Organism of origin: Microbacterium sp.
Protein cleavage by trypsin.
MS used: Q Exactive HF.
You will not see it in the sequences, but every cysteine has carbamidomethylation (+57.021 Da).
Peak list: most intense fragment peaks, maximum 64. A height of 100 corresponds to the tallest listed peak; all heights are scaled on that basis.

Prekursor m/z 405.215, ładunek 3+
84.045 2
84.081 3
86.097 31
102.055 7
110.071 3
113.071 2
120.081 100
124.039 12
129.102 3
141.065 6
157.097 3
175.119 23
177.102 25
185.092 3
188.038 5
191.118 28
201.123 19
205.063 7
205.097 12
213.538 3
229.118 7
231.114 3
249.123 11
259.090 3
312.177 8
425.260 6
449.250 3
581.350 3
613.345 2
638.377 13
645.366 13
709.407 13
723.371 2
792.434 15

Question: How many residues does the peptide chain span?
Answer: 11 residues long.

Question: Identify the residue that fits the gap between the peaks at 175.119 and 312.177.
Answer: Between the peaks lies a gap of 137.058, matching histidine (H), for which the residue mass is 137.059.

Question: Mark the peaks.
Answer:
175.12 y1
312.18 y2
425.26 y3
581.35 y5
638.38 y6
709.41 y7
229.12 b2
201.12 a2
129.10 int. GV-CO
157.10 int. GV
259.09 int. EE
84.05 immonium E-H2O
86.10 immonium L/I
102.06 immonium E
110.07 immonium H
120.08 immonium F

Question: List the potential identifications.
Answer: {"VEEFAGGVLHR": "99%"}

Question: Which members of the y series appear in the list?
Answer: y1, y2, y3, y5, y6 and y7.